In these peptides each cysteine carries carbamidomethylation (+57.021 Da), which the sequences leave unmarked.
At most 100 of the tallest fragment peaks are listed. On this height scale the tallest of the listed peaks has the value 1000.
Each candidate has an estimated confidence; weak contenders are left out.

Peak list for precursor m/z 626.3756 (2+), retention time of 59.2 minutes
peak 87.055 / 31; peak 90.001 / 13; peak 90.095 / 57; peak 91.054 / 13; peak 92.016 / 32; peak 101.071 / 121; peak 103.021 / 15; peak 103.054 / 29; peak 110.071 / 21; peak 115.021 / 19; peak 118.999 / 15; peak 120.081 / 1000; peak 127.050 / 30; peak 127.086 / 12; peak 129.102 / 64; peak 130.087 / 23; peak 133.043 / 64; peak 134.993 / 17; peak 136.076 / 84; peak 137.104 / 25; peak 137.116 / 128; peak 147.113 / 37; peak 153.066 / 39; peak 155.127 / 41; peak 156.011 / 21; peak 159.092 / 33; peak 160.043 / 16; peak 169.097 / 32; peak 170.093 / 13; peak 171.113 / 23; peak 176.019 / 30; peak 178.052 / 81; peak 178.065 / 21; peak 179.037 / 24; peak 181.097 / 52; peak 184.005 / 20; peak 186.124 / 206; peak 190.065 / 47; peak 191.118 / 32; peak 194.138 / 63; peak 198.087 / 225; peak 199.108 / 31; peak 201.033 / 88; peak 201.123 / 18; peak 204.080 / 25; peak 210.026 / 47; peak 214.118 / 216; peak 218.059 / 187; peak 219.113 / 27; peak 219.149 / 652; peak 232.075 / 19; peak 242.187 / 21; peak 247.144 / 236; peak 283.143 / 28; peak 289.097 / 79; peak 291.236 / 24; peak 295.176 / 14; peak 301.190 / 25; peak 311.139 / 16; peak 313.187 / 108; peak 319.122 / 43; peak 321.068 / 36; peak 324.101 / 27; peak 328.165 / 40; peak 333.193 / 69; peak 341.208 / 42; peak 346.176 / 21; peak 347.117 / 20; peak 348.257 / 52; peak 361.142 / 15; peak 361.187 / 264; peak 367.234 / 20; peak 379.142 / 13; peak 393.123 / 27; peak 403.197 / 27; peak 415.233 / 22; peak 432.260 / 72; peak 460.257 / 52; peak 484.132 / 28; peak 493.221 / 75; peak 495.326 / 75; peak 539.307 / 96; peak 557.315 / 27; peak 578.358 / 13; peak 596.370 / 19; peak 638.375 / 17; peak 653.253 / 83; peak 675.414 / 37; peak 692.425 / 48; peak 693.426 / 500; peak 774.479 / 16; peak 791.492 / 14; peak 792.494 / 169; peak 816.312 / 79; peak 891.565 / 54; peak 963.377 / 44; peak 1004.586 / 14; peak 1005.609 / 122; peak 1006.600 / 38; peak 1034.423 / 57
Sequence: FVNVVPTFGK(+8)K(+8)
Est. probability: 0.99
Molecular formula: C48[13C]12H94N10[15N]4O14
Precursor error: +0.7 ppm
Share of listed intensity explained: 63%
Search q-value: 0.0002
Protein match: Ubiquitin-like FUBI-ribosomal protein eS30 fusion protein (FAU, P62861)
Residues: 116-126
Protein's organism: Homo sapiens
Neutral mass: 1250.737 Da
Fragment ions: 87.055 imm N, 120.081 imm F, 137.116 y1-H2O, 155.127 y1, 171.113 int. PT-CO, 181.097 int. PT-H2O, 186.124 int. VN-CO, 194.138 int. GK(+8), 199.108 int. PT, 214.118 int. VN, 219.149 a2, 247.144 b2, 291.236 y2, 313.187 int. VNV, 328.165 int. PTF-H2O, 333.193 a3, 341.208 int. FGK(+8), 346.176 int. PTF, 348.257 y3, 361.187 b3, 403.197 int. PTFG, 432.260 a4, 460.257 b4, 495.326 y4, 539.307 int. PTFGK(+8), 578.358 y5-H2O, 596.370 y5, 675.414 y6-H2O, 693.426 y6, 774.479 y7-H2O, 792.494 y7, 891.565 y8, 1005.609 y9

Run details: Sample origin: Homo sapiens. Conditions of this sample: strain: HEK293; material: cells; extract: streptavidin pulldown; silac mix: light naive cells vs heavy SBP-tagged eIF4A1-expressing cells. Proteins were cut into peptides with trypsin. MS used: Q Exactive.